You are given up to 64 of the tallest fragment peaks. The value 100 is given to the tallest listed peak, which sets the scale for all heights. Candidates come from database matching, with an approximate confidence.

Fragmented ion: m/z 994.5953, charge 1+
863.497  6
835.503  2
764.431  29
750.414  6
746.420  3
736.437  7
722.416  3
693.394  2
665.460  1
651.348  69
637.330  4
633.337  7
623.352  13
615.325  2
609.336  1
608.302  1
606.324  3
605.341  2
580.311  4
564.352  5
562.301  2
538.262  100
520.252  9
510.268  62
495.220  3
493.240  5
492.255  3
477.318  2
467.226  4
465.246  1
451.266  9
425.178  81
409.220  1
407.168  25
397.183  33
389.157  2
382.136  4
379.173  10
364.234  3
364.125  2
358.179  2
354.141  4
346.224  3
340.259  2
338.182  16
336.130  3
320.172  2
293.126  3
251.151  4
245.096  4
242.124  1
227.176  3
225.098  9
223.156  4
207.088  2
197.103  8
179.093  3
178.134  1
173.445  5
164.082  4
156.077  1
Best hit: AESHIILVL
Conf.: 99%
Elemental formula: C46H79N11O13; Calculated mass: 993.5859 Da; Precursor error: +2.2 ppm; Bonds covered: 5 of 8; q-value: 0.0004; Protein match: Dolichyl-diphosphooligosaccharide--protein glycosyltransferase subunit TUSC3 (TUSC3, Q13454); Position in protein: 279-287; Taxon: Homo sapiens; Measured neutral mass: 993.588 Da; Stretches of unproven order: A1-H4
Annotated peaks: 197.103: int(SH-CO) | 207.088: int(SH-H2O) | 223.156: int(HI-CO) | 225.098: int(SH) | 227.176: int(II) | 251.151: int(HI) | 320.172: int(SHI-H2O) | 336.130: int(ESH-H2O) | 338.182: int(SHI) | 340.259: int(IIL) | 354.141: int(ESH) | 364.234: int(HII) | 397.183: a4 | 407.168: b4-H2O | 425.178: b4 | 451.266: int(SHII) | 467.226: int(ESHI) | 477.318: int(HIIL) | 510.268: a5 | 520.252: b5-H2O | 538.262: b5 | 623.352: a6 | 633.337: b6-H2O | 651.348: b6 | 736.437: a7 | 746.420: b7-H2O | 764.431: b7 | 835.503: a8 | 863.497: b8

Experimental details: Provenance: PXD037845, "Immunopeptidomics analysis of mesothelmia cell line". Taxon: Homo sapiens. Which protease was used? None; the peptides were measured undigested. Mass spectrometer: Orbitrap Fusion.